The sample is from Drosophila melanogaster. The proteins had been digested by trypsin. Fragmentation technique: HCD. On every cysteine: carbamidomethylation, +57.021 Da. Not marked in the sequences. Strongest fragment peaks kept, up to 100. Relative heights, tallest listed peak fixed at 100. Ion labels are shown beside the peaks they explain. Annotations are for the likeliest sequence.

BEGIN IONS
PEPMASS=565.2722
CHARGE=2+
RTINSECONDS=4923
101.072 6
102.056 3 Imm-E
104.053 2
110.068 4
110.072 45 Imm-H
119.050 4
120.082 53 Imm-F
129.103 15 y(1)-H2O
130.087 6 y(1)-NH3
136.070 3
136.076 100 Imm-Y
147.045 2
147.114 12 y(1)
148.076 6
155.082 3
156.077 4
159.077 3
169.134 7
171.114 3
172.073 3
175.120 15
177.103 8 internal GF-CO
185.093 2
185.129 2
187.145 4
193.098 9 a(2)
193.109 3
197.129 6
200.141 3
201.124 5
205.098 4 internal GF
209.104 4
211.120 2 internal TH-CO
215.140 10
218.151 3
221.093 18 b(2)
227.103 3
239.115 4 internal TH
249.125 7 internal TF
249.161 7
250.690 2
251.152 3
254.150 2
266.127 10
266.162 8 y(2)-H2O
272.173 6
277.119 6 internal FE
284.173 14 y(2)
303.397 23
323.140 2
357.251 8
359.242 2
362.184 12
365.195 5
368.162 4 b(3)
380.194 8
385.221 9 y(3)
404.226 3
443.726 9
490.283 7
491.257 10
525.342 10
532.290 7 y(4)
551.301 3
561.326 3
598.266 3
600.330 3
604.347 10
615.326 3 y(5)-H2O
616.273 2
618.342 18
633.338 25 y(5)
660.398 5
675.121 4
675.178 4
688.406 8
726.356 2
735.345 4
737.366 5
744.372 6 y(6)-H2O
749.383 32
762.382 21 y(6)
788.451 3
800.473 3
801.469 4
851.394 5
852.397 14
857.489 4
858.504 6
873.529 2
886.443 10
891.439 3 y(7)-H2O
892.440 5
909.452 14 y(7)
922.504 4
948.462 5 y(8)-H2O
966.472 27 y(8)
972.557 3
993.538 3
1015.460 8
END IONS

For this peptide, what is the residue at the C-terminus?
K (lysine).

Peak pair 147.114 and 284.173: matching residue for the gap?
A difference of 137.059 is observed; it matches histidine (H), residue mass 137.059.

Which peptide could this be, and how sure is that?
YGFETFTHK [very strong, 99%]

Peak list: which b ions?
b2 and b3.

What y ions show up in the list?
y1, y2, y3, y4, y5, y6, y7 and y8.

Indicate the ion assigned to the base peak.
The signal at m/z 136.076 corresponds to Imm-Y, namely the immonium ion of tyrosine.

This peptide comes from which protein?
Aldehyde dehydrogenase type III, isoform Q (Aldh-III, A0A0C4DHC8), residues 483 to 491 (not unique: other genes encoding it, 2).